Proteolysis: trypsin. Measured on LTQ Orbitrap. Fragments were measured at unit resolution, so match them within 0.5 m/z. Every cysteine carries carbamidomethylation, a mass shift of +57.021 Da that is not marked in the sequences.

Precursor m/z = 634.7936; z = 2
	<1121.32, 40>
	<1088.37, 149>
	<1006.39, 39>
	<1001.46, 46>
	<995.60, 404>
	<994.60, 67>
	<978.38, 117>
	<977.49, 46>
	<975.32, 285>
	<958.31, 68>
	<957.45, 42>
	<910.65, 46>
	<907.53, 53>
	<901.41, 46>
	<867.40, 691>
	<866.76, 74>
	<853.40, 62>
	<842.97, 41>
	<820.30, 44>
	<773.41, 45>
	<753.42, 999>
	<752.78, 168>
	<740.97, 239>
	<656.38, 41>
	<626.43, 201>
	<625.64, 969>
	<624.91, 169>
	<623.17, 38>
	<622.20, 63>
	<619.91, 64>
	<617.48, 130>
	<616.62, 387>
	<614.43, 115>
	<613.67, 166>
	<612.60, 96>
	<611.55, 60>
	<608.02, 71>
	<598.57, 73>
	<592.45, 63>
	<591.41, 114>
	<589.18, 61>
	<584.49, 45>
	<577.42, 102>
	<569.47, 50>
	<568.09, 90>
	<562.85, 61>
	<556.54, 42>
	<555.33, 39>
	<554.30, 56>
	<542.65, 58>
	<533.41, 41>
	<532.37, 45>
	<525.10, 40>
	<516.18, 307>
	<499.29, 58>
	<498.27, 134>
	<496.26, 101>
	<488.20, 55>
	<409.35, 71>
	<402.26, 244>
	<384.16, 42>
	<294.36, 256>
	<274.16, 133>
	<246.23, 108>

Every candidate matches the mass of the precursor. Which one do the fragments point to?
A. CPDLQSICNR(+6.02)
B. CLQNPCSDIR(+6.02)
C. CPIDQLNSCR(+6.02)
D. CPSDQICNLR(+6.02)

B
In terms of matched b and y ions, the counts are 4 for A, 16 for B, 4 for C and 5 for D.

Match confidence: secure
Annotation: a2 = 246.23 | b2 = 274.16 | y2 = 294.36 | b3-H2O = 384.16 | b3 = 402.26 | y3 = 409.35 | a4 = 488.20 | y4 = 496.26 | b4-H2O or y8++ = 498.27 | b4 = 516.18 | prec-H2O++ = 625.64 | y5 = 656.38 | y6 = 753.42 | b6 = 773.41 | y7 = 867.40 | b8-H2O = 957.45 | b8-NH3 = 958.31 | b8 = 975.32 | y8-H2O = 977.49 | y8-NH3 = 978.38 | y8 = 995.60 | b9 = 1088.37